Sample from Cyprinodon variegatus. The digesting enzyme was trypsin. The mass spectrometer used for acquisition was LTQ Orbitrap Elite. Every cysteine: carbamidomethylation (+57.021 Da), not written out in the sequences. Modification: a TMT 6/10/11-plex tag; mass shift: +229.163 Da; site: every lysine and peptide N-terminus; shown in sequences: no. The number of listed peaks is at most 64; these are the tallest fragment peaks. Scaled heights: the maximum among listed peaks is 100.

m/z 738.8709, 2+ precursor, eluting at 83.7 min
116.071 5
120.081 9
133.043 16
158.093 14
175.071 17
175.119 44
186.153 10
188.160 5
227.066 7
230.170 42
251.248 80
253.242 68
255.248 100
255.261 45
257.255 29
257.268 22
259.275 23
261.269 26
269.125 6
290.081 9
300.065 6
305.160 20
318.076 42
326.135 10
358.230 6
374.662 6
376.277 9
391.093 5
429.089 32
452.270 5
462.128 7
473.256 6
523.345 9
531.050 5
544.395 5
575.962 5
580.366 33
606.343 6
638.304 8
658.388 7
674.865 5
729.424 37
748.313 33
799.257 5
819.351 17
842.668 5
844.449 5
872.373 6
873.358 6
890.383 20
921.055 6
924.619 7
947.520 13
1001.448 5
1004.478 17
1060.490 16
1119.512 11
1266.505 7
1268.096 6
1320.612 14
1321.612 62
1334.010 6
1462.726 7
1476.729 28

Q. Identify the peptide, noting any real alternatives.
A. QDCDAALGLER (0.99)

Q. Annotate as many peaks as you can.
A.
mz,ion
175.12,y1
658.39,y6
729.42,y7
844.45,y8
1004.48,y9
1119.51,y10
358.23,b1
473.26,b2
748.31,b4
819.35,b5
890.38,b6
1060.49,b8
158.09,y1-NH3
872.37,b6-H2O
873.36,b6-NH3
1476.73,precursor
391.09,internal-DCD
462.13,internal-DCDA
133.04,imm. C(cam)
230.17,tag ion